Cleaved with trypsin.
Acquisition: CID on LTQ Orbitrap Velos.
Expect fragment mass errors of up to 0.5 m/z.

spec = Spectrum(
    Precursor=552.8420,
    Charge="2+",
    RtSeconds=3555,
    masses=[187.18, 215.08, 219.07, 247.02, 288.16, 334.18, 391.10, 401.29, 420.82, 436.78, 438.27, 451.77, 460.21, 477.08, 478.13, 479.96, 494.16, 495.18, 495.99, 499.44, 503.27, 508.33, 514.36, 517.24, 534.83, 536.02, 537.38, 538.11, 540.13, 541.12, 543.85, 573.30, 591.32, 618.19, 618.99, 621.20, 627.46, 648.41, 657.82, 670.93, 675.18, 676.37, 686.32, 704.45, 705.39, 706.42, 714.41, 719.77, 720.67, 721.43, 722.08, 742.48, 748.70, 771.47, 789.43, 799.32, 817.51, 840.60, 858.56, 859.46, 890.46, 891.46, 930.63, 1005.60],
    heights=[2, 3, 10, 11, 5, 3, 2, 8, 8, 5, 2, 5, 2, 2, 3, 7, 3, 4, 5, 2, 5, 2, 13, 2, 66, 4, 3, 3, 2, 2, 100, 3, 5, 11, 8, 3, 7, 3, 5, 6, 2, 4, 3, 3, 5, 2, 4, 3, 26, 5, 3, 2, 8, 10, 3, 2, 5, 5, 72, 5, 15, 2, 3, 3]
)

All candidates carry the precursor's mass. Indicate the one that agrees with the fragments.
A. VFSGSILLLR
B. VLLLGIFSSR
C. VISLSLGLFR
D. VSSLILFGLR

VFSGSILLLR, labeled A.

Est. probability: 99%
Interpreted peaks:
543.85: p-H2O²⁺
858.56: y_8
514.36: y_4
247.02: b_2
771.47: y_7
219.07: a_2
420.82: y_8-H2O²⁺
401.29: y_3
627.46: y_5
288.16: y_2
503.27: y_9²⁺
859.46: y_8 isotope
817.51: b_8
591.32: b_6
840.60: y_8-H2O
714.41: y_6
676.37: a_7
478.13: b_5
704.45: b_7
334.18: b_3
686.32: b_7-H2O
573.30: b_6-H2O
930.63: b_9
1005.60: y_9
789.43: a_8
391.10: b_4
460.21: b_5-H2O